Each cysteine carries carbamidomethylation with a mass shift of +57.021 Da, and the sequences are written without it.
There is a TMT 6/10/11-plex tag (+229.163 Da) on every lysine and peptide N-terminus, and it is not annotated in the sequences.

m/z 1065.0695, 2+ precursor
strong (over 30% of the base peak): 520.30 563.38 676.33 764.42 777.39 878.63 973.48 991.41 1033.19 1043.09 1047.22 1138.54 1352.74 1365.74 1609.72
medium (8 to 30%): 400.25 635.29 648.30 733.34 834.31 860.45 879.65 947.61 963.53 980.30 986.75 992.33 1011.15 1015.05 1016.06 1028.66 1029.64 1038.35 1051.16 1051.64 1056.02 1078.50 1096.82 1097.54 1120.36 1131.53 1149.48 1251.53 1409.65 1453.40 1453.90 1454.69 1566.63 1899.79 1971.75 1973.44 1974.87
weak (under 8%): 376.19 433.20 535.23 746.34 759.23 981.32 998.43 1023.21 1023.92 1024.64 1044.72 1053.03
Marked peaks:
| m/z | ion |
|---|---|
| 376.19 | y1+ |
| 400.25 | b2+ |
| 433.20 | y2+ |
| 520.30 | y3+ |
| 535.23 | a3+ |
| 563.38 | b3+ |
| 635.29 | y4+ |
| 648.30 | a4+ |
| 676.33 | b4+ |
| 746.34 | y5-H2O+ |
| 759.23 | b5-H2O+ |
| 764.42 | y5+ |
| 777.39 | b5+ |
| 860.45 | b6-H2O+ |
| 878.63 | b6+ |
| 879.65 | b6+ iso1 |
| 963.53 | a7+ |
| 973.48 | b7-H2O+ |
| 980.30 | y7+ |
| 981.32 | y7+ iso1 |
| 991.41 | b7+ |
| 992.33 | b7+ iso1 |
| 1051.64 | y8+ |
| 1056.02 | precursor-H2O++ |
| 1078.50 | b8+ |
| 1120.36 | y9-H2O+ |
| 1131.53 | b9-H2O+ |
| 1138.54 | y9+ |
| 1149.48 | b9+ |
| 1251.53 | y10+ |
| 1352.74 | y11+ |
| 1365.74 | b11+ |
| 1453.40 | y12+ |
| 1566.63 | y13+ |
| 1609.72 | b13+ |
Peptide: GLYLTTISATDEDSGK
Assignment confidence: near certain
PTMs: only the fixed ones
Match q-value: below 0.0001
Species: Mus musculus
Residues whose order the peaks leave open: G1-L2, T10-D11

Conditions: The sample was sourced from Mus musculus. Enzyme used for proteolysis: trypsin. Peptides were fragmented with CID and the spectra were recorded on Orbitrap Eclipse. Fragments were measured at unit resolution, so match them within 0.5 m/z.